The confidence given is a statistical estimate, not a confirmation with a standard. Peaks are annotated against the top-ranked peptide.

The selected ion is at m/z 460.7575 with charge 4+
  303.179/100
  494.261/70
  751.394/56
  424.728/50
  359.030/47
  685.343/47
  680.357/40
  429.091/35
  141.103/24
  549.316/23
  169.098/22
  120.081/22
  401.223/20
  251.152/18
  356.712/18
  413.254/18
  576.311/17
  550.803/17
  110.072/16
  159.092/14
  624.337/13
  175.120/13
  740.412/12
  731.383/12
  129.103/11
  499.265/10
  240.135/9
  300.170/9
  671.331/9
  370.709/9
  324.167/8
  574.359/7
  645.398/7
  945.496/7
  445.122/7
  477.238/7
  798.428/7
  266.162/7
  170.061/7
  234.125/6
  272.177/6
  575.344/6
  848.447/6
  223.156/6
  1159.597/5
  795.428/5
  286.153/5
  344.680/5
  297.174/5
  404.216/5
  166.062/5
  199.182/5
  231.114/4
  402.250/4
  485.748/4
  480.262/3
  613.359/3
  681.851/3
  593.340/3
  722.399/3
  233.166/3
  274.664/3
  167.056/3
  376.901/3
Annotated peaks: 175.120: y(1), 303.179: y(2), 344.680: y(5)^2+, 401.223: y(6)^2+, 494.261: y(7)^2+, 550.803: y(8)^2+, 624.337: y(9)^2+, 681.851: y(10)^2+, 731.383: y(11)^2+, 795.428: y(12)^2+, 576.311: y(13)^3+, 251.152: b(2), 593.340: b(5), 297.174: b(5)^2+, 740.412: b(6), 370.709: b(6)^2+, 286.153: y(2)-17, 671.331: y(5)-17, 485.748: y(7)-17^2+, 722.399: b(6)-18, 223.156: a(2), 266.162: int(HK), 272.177: int(IW-28), 300.170: int(IW), 413.254: int(IWI), 480.262: int(HKVD), 499.265: int(INRD), 110.072: Imm-H, 120.081: Imm-F, 159.092: Imm-W
Candidates, best first:
1. LHKVDFIWINRDQR (0.99)
Modifications: none; Chemical formula: C84H130N26O21; Precursor error: +5.7 ppm; Explained intensity: 47%; From protein: NADPH oxidase 5 (NOX5, Q96PH1); Residues: 631-644; Protein's organism: Homo sapiens; Neutral mass: 1839.001 Da

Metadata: The specimen is from Homo sapiens. Enzymatic digestion was performed using trypsin. How were the ions fragmented? By HCD.